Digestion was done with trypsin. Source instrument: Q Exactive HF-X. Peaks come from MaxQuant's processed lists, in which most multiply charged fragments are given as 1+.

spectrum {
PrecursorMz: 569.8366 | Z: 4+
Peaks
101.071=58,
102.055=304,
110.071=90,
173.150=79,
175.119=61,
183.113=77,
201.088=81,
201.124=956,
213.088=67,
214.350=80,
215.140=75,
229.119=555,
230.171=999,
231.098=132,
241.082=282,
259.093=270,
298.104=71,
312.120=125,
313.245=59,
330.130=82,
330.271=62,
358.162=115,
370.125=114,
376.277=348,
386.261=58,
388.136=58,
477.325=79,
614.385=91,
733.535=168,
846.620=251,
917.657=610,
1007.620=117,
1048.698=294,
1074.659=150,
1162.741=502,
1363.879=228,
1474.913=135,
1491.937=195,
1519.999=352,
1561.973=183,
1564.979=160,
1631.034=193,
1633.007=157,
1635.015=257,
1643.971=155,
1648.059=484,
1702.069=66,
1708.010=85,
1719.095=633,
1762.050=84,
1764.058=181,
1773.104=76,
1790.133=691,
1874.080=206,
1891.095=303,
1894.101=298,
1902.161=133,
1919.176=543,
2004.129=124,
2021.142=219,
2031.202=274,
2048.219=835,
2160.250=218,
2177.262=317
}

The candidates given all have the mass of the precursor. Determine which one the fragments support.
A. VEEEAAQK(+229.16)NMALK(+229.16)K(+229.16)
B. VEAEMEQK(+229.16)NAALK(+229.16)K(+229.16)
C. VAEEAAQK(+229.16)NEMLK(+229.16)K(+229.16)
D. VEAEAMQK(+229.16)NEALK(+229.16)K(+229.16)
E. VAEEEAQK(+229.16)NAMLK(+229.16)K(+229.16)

Option A: VEEEAAQK(+229.16)NMALK(+229.16)K(+229.16).

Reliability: 99%
Marked peaks: 101.071 immonium Q, 102.055 immonium E, 201.088 internal EA, 201.124 a_2, 229.119 b_2, 230.171 intact tag, 231.098 internal EE-28, 241.082 internal EE-18, 259.093 internal EE, 312.120 internal EEA-18, 330.130 internal EEA, 358.162 b_3, 370.125 internal EEE-18, 376.277 y_1, 388.136 internal EEE, 733.535 y_2, 846.620 y_3, 917.657 y_4, 1048.698 y_5, 1162.741 y_6, 1519.999 y_7, 1631.034 y_8-17, 1648.059 y_8, 1702.069 y_9-17, 1719.095 y_9, 1773.104 y_10-17, 1790.133 y_10, 1902.161 y_11-17, 1919.176 y_11, 2031.202 y_12-17, 2048.219 y_12, 2160.250 y_13-17, 2177.262 y_13